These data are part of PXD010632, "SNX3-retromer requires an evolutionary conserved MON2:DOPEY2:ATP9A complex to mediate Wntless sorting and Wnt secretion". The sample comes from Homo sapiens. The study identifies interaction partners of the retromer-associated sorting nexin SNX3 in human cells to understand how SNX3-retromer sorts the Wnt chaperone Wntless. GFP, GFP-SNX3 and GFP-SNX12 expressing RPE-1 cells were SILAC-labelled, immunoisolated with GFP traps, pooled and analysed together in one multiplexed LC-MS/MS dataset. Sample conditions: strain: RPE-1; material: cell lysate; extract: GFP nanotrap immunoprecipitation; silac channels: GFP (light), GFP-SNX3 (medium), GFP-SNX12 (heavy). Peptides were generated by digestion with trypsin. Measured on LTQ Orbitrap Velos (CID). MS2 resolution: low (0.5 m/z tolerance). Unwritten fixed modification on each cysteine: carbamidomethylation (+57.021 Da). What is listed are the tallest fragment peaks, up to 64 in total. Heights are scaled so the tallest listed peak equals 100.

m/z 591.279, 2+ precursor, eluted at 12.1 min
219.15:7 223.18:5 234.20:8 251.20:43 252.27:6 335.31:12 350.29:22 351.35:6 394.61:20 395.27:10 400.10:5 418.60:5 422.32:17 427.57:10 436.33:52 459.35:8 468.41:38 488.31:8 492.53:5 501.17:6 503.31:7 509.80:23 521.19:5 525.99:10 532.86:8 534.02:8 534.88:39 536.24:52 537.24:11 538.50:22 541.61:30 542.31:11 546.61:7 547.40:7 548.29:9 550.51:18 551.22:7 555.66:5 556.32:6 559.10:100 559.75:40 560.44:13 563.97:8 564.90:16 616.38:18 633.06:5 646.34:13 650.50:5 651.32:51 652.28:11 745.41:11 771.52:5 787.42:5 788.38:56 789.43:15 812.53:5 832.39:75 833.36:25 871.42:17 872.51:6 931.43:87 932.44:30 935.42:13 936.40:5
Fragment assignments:
335.31: y3 +PGR[+6.0201]
422.32: y4 +S
536.24: y5 +N
651.32: y6 +D
788.38: y7 +H
394.61: y7 2+
935.42: y8 +M[+15.9949]
468.41: y8 2+
541.61: y9 2+ +F
646.34: b5
459.35: y8-H2O 2+
532.86: y9-H2O 2+
219.15: a2
503.31: a4
537.24: y5 isotope
652.28: y6 isotope
789.43: y7 isotope
936.40: y8 isotope
Shortlist:
#1 VFM[+15.9949]HDNSPGR[+6.0201], 99%
Mods: oxidation on M3 and a heavy SILAC label on R10 | Chemical formula: C43[13C]6H74N16O16S | Cleavages seen: 7 of 9 | Protein: Serine/threonine-protein kinase mTOR (MTOR, P42345) | Species: Homo sapiens | Precursor neutral mass: 1180.543 Da | Order not fixed by the main ion series: P8-R10